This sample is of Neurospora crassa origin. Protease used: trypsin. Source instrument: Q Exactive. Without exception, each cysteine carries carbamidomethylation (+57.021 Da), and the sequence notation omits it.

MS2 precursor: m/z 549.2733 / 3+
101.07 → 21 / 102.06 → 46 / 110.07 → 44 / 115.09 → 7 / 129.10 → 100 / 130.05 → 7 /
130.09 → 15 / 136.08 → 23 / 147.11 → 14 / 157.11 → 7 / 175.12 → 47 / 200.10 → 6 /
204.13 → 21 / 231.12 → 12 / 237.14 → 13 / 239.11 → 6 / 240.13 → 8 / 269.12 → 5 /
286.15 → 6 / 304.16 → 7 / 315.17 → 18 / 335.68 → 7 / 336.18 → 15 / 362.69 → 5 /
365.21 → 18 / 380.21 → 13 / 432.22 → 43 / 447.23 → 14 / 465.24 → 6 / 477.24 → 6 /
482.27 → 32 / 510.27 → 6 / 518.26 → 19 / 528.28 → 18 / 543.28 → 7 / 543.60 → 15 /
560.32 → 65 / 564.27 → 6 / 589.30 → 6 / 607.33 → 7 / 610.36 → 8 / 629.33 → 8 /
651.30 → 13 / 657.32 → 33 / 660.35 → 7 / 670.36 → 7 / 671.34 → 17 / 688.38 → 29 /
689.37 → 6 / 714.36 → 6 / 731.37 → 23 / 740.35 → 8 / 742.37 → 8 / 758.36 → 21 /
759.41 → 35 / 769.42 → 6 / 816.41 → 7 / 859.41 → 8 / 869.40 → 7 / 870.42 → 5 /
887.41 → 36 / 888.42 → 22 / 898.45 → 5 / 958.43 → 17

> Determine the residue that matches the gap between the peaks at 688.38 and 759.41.
Observed 71.03, residue mass 71.04, matched to alanine (A).

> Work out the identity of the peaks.
y1 at 175.12 | y2 at 304.16 | y3 at 432.22 | y4 at 560.32 | y5 at 688.38 | y6 at 759.41 | y6²⁺ at 380.21 | b2 at 286.15 | b4 at 528.28 | b5 at 657.32 | b6 at 758.36 | b7 at 887.41 | b8 at 958.43 | y1-H2O at 157.11 | y5-H2O at 670.36 | y5-NH3 at 671.34 | y5-H2O²⁺ at 335.68 | y5-NH3²⁺ at 336.18 | y6-NH3 at 742.37 | b2-NH3 at 269.12 | b4-H2O at 510.27 | b6-H2O at 740.35 | b7-H2O at 869.40 | a1 at 102.06 | a5 at 629.33 | prec-H2O³⁺ at 543.28 | prec-NH3³⁺ at 543.60 | internal AQ at 200.10 | imm. Q at 101.07

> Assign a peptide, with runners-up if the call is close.
ERLEETEAQKQER
Assignment confidence: very high

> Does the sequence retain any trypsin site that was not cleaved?
2 found, after R2 and K10.